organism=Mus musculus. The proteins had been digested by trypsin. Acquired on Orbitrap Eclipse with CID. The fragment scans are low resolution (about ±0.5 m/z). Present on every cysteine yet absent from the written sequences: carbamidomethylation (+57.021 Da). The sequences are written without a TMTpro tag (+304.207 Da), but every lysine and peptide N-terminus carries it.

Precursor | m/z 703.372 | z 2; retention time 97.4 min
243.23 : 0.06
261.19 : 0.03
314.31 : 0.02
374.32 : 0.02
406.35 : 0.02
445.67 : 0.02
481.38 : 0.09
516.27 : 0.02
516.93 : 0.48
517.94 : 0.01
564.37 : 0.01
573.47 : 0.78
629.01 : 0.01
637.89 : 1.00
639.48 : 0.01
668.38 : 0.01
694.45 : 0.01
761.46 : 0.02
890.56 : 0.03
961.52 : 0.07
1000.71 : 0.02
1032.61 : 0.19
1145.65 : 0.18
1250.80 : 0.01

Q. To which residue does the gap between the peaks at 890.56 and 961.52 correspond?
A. The distance between the peaks is 70.96, which fits the residue mass of alanine (A), 71.04.

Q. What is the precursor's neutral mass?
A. The value is 1404.729 Da, the product of (m/z − 1.00728) and 2.

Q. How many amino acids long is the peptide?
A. It contains 10 residues.

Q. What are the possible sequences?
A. TPEEEAALEL
Confidence: 0.99
Competing matches: -

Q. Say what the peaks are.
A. 243.23 is y2-18; 261.19 is y2; 374.32 is y3; 406.35 is b1; 761.46 is b4; 890.56 is b5; 961.52 is b6; 1032.61 is b7; 1145.65 is b8

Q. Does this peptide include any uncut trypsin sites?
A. No missed cleavages.

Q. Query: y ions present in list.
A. y2 and y3.